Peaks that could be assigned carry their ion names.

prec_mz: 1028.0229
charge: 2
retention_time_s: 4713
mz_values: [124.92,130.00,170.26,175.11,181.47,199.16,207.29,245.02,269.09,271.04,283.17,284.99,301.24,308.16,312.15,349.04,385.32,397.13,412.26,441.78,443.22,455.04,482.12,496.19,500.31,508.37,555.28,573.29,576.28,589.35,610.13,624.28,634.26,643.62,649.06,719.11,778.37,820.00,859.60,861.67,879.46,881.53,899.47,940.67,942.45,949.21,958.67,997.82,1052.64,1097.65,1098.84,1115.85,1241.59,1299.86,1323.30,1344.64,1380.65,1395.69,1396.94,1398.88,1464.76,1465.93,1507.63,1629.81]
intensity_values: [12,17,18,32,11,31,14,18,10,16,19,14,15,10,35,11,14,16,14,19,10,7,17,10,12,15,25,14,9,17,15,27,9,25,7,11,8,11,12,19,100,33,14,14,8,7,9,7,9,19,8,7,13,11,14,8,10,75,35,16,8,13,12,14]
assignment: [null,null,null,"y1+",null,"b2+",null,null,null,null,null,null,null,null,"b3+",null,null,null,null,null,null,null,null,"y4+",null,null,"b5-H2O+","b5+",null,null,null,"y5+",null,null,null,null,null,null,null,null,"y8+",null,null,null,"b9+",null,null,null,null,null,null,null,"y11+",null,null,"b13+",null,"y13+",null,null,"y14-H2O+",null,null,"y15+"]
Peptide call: [+42.0106]-VGLNFSPGQSFPASQAHLR
Confidence: strong, 85%
Competing matches: other (very weak, 15%)
Modifications: acetylation on the N-terminus | Calculated monoisotopic mass: 2054.0334 Da | Precursor error: -1.0 ppm | Cleavages seen: 12 of 18 | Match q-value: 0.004 | Protein's organism: Bos taurus | Precursor neutral mass: 2054.031 Da | Order not shown by the fragments: V1-G2, P7-G8, S10-F11, P12-A13, A16-L18

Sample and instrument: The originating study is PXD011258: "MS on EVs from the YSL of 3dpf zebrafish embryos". This sample is of Danio rerio origin. The study characterises extracellular vesicles (exosomes) in zebrafish using CD63-pHluorin as a marker. EVs from cultured zebrafish fibroblasts were profiled first. Then EVs from dissociated 3 dpf embryos expressing CD63-pHluorin in the yolk syncytial layer were enriched by GFP-trap and compared with a background pull-down from non-expressing control embryos. Embryos dissociated with collagenase I; exosomes isolated from supernatant by ultracentrifugation; GFP-trap enrichment; nanoLC C18 100 min gradient on Orbitrap Fusion, HCD with ion trap MS2. Peptides were produced with trypsin as the protease. Fragmentation by HCD; spectra measured on LTQ Orbitrap. Fragment masses are of low resolution, good to about 0.5 m/z.